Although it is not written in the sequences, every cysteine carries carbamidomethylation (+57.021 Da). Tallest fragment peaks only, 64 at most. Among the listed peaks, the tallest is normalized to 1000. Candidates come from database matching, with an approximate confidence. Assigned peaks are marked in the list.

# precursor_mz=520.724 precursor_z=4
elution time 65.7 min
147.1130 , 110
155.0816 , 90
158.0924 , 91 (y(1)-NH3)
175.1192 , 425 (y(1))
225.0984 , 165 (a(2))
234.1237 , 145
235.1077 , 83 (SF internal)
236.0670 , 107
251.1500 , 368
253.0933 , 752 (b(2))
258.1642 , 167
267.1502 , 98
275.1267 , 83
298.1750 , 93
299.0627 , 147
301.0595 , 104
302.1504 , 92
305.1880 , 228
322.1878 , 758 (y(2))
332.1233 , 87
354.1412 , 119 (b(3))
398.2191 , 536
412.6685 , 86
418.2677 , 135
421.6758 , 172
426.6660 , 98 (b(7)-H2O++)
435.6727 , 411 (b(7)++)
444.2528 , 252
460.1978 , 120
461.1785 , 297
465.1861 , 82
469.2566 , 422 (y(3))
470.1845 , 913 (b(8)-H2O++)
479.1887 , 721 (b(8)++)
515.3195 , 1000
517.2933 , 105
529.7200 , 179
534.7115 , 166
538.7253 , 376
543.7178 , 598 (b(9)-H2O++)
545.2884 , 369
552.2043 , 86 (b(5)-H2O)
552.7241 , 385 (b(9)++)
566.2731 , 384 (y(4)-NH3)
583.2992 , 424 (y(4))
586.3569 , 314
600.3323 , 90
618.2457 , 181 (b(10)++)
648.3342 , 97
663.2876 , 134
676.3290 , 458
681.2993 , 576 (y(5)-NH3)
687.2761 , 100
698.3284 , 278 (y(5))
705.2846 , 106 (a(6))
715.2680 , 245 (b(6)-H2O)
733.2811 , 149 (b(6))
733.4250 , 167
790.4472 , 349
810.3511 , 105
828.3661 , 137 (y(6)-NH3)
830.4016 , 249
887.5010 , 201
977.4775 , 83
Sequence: DHTESYHSFMFDNFFR (0.99)
Mods: none
Chemical formula: C95H122N24O28S
Matched intensity: 51%
Bond coverage: 12 of 15
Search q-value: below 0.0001
Neutral mass: 2078.867 Da
Residues the ladder does not order: D1-H2, E4-Y6
Probably co-isolated: LHFFMPGFAPLSAK, 3+, precursor 521.61. Ions: 147.11 (y(1)), 251.15 (b(2)), 398.22 (b(3)), 418.27 (y(4)), 515.32 (y(5)), 545.29 (b(4)), 586.36 (y(6)), 676.33 (b(5)), 733.43 (y(7)), 790.45 (y(8)), 830.40 (b(7)), 887.50 (y(9)), 977.48 (b(8))

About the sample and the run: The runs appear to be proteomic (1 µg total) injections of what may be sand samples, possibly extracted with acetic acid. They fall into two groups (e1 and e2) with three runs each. Proteins were proteolysed with trypsin. Fragmentation was done with HCD.